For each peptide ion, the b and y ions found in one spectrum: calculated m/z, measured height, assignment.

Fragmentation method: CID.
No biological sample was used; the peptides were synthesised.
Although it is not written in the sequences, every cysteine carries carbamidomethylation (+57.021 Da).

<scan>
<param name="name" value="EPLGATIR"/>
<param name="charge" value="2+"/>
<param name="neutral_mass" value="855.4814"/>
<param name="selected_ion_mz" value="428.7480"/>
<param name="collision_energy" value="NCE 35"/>
<moz>175.119 227.103 230.648 259.158 288.203 315.700 340.187 364.227 389.251 397.208 460.288 468.245 517.309 569.293 630.393 682.377 727.446</moz>
<RelativeIntensity>9 1 1 1 17 54 1 1 100 1 14 1 33 1 9 1 1</RelativeIntensity>
<annotation>"y1" "b2" "y4²⁺" "y5²⁺" "y2" "y6²⁺" "b3" "y7²⁺" "y3" "b4" "y4" "b5" "y5" "b6" "y6" "b7" "y7"</annotation>
</scan>

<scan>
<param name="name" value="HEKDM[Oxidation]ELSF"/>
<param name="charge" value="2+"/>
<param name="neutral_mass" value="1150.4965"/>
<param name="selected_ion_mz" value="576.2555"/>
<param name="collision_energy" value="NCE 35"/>
<moz>166.086 253.118 255.619 267.109 329.137 366.202 393.658 395.204 450.200 493.716 495.245 510.231 642.280 657.266 757.307 786.309 885.402 899.393 986.425 1014.445</moz>
<RelativeIntensity>4 31 1 16 5 4 7 5 86 100 3 13 5 5 1 14 23 43 5 17</RelativeIntensity>
<annotation>"y1" "y2" "b4²⁺" "b2" "b5²⁺" "y3" "b6²⁺" "b3" "b7²⁺" "b8²⁺" "y4" "b4" "y5" "b5" "y6" "b6" "y7" "b7" "b8" "y8"</annotation>
</scan>

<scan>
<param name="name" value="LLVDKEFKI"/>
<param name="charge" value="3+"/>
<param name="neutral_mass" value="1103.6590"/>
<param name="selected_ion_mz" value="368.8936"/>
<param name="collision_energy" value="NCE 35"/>
<moz>132.102 227.175 260.197 268.658 285.186 326.244 332.705 349.708 390.219 407.265 423.242 439.753 487.289 496.295 536.308 569.366 664.403 698.408 779.430 845.477 878.498</moz>
<RelativeIntensity>1 16 1 1 1 1 3 1 4 2 1 100 2 40 1 1 1 1 1 1 1</RelativeIntensity>
<annotation>"y1" "b2" "y2" "y4²⁺" "b5²⁺" "b3" "y5²⁺" "b6²⁺" "y6²⁺" "y3" "b7²⁺" "y7²⁺" "b8²⁺" "y8²⁺" "y4" "b5" "y5" "b6" "y6" "b7" "y7"</annotation>
</scan>

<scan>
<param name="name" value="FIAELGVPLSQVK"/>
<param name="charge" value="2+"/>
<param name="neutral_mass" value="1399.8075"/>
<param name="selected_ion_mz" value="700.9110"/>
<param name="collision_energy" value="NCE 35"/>
<moz>246.181 261.160 332.197 374.240 461.239 461.272 535.316 570.835 574.324 574.356 627.377 631.345 671.409 730.413 770.477 827.466 827.499 940.550 940.583 1027.582 1069.625 1140.662 1155.641 1253.746 1254.709</moz>
<RelativeIntensity>1 5 4 2 17 17 1 5 23 23 1 10 100 46 14 68 68 18 18 2 7 14 4 1 5</RelativeIntensity>
<annotation>"y2" "b2" "b3" "y3" "b4" "y4" "y10²⁺" "y11²⁺" "b5" "y5" "y12²⁺" "b6" "y6" "b7" "y7" "b8" "y8" "b9" "y9" "b10" "y10" "y11" "b11" "y12" "b12"</annotation>
</scan>

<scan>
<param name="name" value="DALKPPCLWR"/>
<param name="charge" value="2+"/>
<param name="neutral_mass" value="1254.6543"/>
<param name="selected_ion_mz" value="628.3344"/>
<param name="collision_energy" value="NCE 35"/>
<moz>187.071 263.155 300.155 361.198 366.187 391.697 414.713 428.250 448.239 474.282 478.760 525.303 535.302 541.279 570.821 634.313 731.366 782.387 828.419 895.471 956.513 1069.598 1081.550</moz>
<RelativeIntensity>1 1 4 1 1 1 7 1 1 1 8 1 2 1 8 1 4 1 100 1 3 1 1</RelativeIntensity>
<annotation>"b2" "b5²⁺" "b3" "y2" "y5²⁺" "b7²⁺" "y6²⁺" "b4" "b8²⁺" "y3" "y7²⁺" "b5" "y8²⁺" "b9²⁺" "y9²⁺" "y4" "y5" "b7" "y6" "b8" "y7" "y8" "b9"</annotation>
</scan>

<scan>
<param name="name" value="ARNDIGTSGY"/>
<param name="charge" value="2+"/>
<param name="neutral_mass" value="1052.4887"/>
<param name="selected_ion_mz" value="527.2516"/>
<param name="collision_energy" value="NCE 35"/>
<moz>182.081 228.146 239.103 314.164 326.135 342.188 364.688 408.204 436.715 457.215 484.204 491.733 570.299 597.288 627.321 712.315 728.369 815.401 826.358 872.422 982.459</moz>
<RelativeIntensity>41 3 36 1 41 2 2 3 21 17 61 1 100 12 23 1 69 56 4 61 1</RelativeIntensity>
<annotation>"y1" "b2" "y2" "b6²⁺" "y3" "b3" "b7²⁺" "b8²⁺" "b9²⁺" "b4" "y5" "y9²⁺" "b5" "y6" "b6" "y7" "b7" "b8" "y8" "b9" "y9"</annotation>
</scan>

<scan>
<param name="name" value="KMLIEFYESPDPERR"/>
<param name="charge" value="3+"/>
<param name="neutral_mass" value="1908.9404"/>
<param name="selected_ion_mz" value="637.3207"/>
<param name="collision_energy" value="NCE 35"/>
<moz>187.117 260.143 279.161 308.180 331.220 336.675 373.227 385.201 428.717 463.246 486.311 493.239 557.315 571.284 574.770 615.353 648.304 672.342 677.323 712.826 725.850 762.422 769.368 769.395 790.371 825.910 856.427 868.422 891.430 925.485 985.470 1054.528 1141.560 1148.533 1238.613 1353.640 1579.735</moz>
<RelativeIntensity>1 1 25 1 4 1 1 1 25 1 2 1 17 1 6 4 8 1 1 9 1 1 24 24 1 66 2 3 100 1 1 6 1 1 1 5 2</RelativeIntensity>
<annotation>"b3²⁺" "b2" "y4²⁺" "b5²⁺" "y2" "y5²⁺" "b3" "y6²⁺" "y7²⁺" "b7²⁺" "b4" "y8²⁺" "y4" "b9²⁺" "y9²⁺" "b5" "y10²⁺" "y5" "b11²⁺" "y11²⁺" "b12²⁺" "b6" "y12²⁺" "y6" "b13²⁺" "y13²⁺" "y7" "b14²⁺" "y14²⁺" "b7" "y8" "b8" "b9" "y9" "b10" "b11" "b13"</annotation>
</scan>

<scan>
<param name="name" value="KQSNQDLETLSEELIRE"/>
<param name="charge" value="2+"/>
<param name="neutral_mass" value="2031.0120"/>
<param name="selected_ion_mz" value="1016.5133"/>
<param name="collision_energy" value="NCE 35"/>
<moz>304.162 344.193 417.246 458.236 472.228 530.330 545.293 579.293 586.294 609.814 659.372 666.356 687.331 701.321 751.852 788.415 808.394 814.405 844.921 875.447 888.437 942.987 943.448 952.466 988.531 1044.496 1089.579 1157.580 1218.621 1244.612 1331.705 1373.654 1446.732 1502.697 1574.791 1615.781 1688.834 1728.865 1775.866 1884.966 1903.924</moz>
<RelativeIntensity>6 2 7 4 1 22 1 1 4 1 30 5 3 37 2 21 1 12 1 94 1 100 100 28 38 7 87 28 59 6 96 10 38 11 11 6 12 8 44 1 4</RelativeIntensity>
<annotation>"y2" "b3" "y3" "b4" "b8²⁺" "y4" "y9²⁺" "b10²⁺" "b5" "y10²⁺" "y5" "y11²⁺" "b12²⁺" "b6" "b13²⁺" "y6" "b14²⁺" "b7" "y14²⁺" "y7" "y15²⁺" "b16²⁺" "b8" "y16²⁺" "y8" "b9" "y9" "b10" "y10" "b11" "y11" "b12" "y12" "b13" "y13" "b14" "y14" "b15" "y15" "b16" "y16"</annotation>
</scan>

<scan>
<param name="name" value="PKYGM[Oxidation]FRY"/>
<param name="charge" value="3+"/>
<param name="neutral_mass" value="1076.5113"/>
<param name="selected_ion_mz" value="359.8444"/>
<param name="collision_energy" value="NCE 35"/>
<moz>169.595 182.081 195.113 223.624 226.155 243.129 297.141 316.647 338.182 389.218 426.689 446.240 448.726 485.251 490.737 593.275 632.286 689.308 740.344 852.371</moz>
<RelativeIntensity>1 5 1 1 9 3 1 5 10 2 28 3 13 48 100 1 4 10 1 2</RelativeIntensity>
<annotation>"y2²⁺" "y1" "b3²⁺" "b4²⁺" "b2" "y3²⁺" "b5²⁺" "y4²⁺" "y2" "b3" "y6²⁺" "b4" "b7²⁺" "y3" "y7²⁺" "b5" "y4" "y5" "b6" "y6"</annotation>
</scan>

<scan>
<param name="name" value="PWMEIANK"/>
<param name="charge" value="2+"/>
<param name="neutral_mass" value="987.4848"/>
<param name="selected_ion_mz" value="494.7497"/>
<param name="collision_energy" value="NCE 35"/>
<moz>147.113 223.142 261.156 284.139 332.193 353.184 415.180 445.277 446.223 544.222 574.320 657.307 705.360 728.344 842.387 891.439</moz>
<RelativeIntensity>1 1 13 43 6 1 7 10 3 9 18 6 100 14 2 21</RelativeIntensity>
<annotation>"y1" "y4²⁺" "y2" "b2" "y3" "y6²⁺" "b3" "y4" "y7²⁺" "b4" "y5" "b5" "y6" "b6" "b7" "y7"</annotation>
</scan>

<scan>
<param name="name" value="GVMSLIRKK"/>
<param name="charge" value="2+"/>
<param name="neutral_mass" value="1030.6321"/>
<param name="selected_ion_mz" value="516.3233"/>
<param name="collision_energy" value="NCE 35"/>
<moz>147.113 157.097 275.208 288.138 329.242 372.758 375.170 379.223 431.309 438.278 443.271 487.813 488.254 544.393 601.338 657.477 744.509 757.439 875.549 885.534</moz>
<RelativeIntensity>4 3 6 6 2 15 8 2 22 100 8 20 20 41 7 24 50 16 26 58</RelativeIntensity>
<annotation>"y1" "b2" "y2" "b3" "y5²⁺" "y6²⁺" "b4" "b7²⁺" "y3" "y7²⁺" "b8²⁺" "y8²⁺" "b5" "y4" "b6" "y5" "y6" "b7" "y7" "b8"</annotation>
</scan>

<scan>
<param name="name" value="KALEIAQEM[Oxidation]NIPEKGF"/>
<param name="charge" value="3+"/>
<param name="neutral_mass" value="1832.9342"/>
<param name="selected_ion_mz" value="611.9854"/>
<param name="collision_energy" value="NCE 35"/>
<moz>200.139 223.108 278.179 289.153 313.223 345.695 351.203 377.727 402.716 442.248 442.266 476.234 480.245 515.766 540.755 555.350 572.787 577.298 604.784 626.387 629.329 640.303 677.855 690.382 696.845 742.377 754.446 761.366 804.425 806.424 834.935 853.427 883.488 951.460 1030.524 1080.503 1144.567 1257.651 1279.599 1483.746</moz>
<RelativeIntensity>1 2 1 9 1 1 3 1 1 5 5 3 1 6 3 12 14 100 1 6 82 6 1 3 2 4 4 1 4 9 22 1 2 1 1 1 2 5 1 1</RelativeIntensity>
<annotation>"b2" "y2" "b5²⁺" "y5²⁺" "b3" "y6²⁺" "y3" "b7²⁺" "y7²⁺" "b8²⁺" "b4" "y8²⁺" "y4" "b9²⁺" "y9²⁺" "b5" "b10²⁺" "y5" "y10²⁺" "b6" "b11²⁺" "y11²⁺" "b12²⁺" "y6" "y12²⁺" "b13²⁺" "b7" "y13²⁺" "y7" "b14²⁺" "b15²⁺" "y15²⁺" "b8" "y8" "b9" "y9" "b10" "b11" "y11" "b13"</annotation>
</scan>

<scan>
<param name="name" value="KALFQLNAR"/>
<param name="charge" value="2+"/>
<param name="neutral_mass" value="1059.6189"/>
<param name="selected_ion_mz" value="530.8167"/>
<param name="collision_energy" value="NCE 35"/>
<moz>175.119 200.139 237.145 246.156 301.174 313.223 351.221 360.199 374.709 408.242 431.251 460.292 466.769 473.283 588.350 601.342 701.434 748.410 815.477 861.494 886.515 932.531</moz>
<RelativeIntensity>3 7 1 4 1 9 1 15 4 1 2 17 2 32 5 53 6 88 2 91 5 100</RelativeIntensity>
<annotation>"y1" "b2" "y4²⁺" "y2" "y5²⁺" "b3" "b6²⁺" "y3" "y6²⁺" "b7²⁺" "y7²⁺" "b4" "y8²⁺" "y4" "b5" "y5" "b6" "y6" "b7" "y7" "b8" "y8"</annotation>
</scan>

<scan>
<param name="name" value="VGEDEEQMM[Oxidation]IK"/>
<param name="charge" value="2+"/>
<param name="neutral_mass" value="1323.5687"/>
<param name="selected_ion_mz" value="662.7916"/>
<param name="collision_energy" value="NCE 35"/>
<moz>260.197 286.140 333.669 398.191 401.167 407.232 462.712 520.225 530.209 538.273 584.747 613.257 666.331 787.310 795.374 918.351 924.417 1039.443 1065.386 1168.486 1178.470 1225.508</moz>
<RelativeIntensity>18 14 1 1 32 57 1 8 18 95 29 49 8 26 100 20 72 76 20 12 31 27</RelativeIntensity>
<annotation>"y2" "b3" "y5²⁺" "y6²⁺" "b4" "y3" "y7²⁺" "y8²⁺" "b5" "y4" "y9²⁺" "y10²⁺" "y5" "b7" "y6" "b8" "y7" "y8" "b9" "y9" "b10" "y10"</annotation>
</scan>